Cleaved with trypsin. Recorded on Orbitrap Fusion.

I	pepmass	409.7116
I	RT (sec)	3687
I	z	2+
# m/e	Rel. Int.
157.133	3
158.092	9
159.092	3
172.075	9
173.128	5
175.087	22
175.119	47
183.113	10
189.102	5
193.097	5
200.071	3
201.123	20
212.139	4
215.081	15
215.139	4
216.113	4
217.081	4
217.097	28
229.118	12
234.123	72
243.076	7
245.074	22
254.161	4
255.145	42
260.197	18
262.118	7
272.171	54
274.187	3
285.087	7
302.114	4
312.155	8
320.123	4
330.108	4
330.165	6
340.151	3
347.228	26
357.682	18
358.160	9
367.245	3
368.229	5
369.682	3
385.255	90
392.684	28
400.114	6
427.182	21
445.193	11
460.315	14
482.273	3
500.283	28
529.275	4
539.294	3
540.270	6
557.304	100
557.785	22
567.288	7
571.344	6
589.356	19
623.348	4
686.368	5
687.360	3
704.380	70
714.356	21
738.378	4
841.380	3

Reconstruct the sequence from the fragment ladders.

Given a precursor m/z of 409.7116 and a charge of 2+, the neutral mass equals 817.409 Da.

y series | from C-terminus | start H2O + H+ (19.018):
y1 175.119: +156.101 = R
y2 272.171: +97.052 = P
y3 385.255: +113.084 = L/I
y4 500.283: +115.028 = D
y5 557.304: +57.021 = G
Going from the last y ion to the whole peptide (MH+): 261.11 = a gap that fits F + N (order open)

Together the steps give [gap 261.11]GDLPR, with each open stretch written as its mass. L is written for L/I.

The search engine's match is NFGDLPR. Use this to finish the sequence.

- NF: calculated 261.111, observed 261.11
Calculated mass 817.408 Da; observed 817.409 Da.

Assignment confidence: 99%
Ion assignments:
m/z 175.119: y1
m/z 272.171: y2
m/z 385.255: y3
m/z 500.283: y4
m/z 557.304: y5
m/z 262.118: b2
m/z 158.092: y1-NH3
m/z 254.161: y2-H2O
m/z 255.145: y2-NH3
m/z 367.245: y3-H2O
m/z 368.229: y3-NH3
m/z 482.273: y4-H2O
m/z 539.294: y5-H2O
m/z 686.368: y6-H2O
m/z 302.114: b3-NH3
m/z 234.123: a2
m/z 320.123: int(FGD)
Probable co-eluting peptide: IDELSLK [z=2] - b2 229.118, y2 260.197, y3 347.228, b3 358.160, y4 460.315, y5 589.356, y6 704.380